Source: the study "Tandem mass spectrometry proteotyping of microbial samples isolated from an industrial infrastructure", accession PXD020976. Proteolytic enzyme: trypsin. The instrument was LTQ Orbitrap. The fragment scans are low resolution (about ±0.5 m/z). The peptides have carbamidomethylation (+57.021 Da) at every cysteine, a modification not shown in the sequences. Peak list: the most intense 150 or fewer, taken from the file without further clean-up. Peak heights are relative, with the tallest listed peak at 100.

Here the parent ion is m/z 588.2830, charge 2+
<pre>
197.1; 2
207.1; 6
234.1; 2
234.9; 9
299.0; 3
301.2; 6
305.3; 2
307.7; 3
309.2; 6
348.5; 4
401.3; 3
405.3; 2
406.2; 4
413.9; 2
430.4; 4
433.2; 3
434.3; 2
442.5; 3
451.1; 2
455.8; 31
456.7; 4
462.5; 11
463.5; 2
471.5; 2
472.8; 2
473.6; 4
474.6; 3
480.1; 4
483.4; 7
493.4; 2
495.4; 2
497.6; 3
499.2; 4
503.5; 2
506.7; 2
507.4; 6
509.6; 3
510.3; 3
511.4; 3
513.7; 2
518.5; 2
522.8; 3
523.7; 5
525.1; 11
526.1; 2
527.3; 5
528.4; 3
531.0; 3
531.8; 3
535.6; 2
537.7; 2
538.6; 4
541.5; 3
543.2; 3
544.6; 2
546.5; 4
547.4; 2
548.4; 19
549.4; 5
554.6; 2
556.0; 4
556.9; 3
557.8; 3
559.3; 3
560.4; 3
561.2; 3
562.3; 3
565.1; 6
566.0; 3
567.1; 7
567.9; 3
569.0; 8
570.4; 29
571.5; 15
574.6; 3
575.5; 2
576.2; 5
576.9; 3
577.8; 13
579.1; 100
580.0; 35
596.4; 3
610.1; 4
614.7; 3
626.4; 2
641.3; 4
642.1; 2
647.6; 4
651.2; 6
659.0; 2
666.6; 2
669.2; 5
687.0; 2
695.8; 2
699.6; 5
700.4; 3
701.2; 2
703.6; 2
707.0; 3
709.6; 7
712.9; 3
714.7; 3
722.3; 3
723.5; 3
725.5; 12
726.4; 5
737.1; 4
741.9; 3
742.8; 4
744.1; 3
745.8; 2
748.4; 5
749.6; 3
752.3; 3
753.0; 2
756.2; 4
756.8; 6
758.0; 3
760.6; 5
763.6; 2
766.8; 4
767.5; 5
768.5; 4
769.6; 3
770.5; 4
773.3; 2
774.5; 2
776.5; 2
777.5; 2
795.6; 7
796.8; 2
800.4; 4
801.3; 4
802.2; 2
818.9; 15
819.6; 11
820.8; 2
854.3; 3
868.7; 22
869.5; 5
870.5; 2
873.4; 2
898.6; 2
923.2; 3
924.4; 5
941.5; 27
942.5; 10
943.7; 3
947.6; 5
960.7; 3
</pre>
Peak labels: [(406.2, "y_4"), (725.5, "y_7 +FAT"), (941.5, "y_9 +SE"), (234.9, "b_2 +SF"), (770.5, "b_7"), (462.5, "y_9-H2O^2+"), (433.2, "b_4-H2O"), (579.1, "prec-H2O^2+"), (726.4, "y_7 13C")]
Best match: SFSEFATTASK
Reliability: 0.99
Modified residues: none
Calculated mass: 1174.5506 Da
Explained intensity: 21%
Bond coverage: 3 of 10
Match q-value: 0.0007
Measured neutral mass: 1174.551 Da
Order not shown by the fragments: S1-F2, S3-E4, F5-T7, T8-K11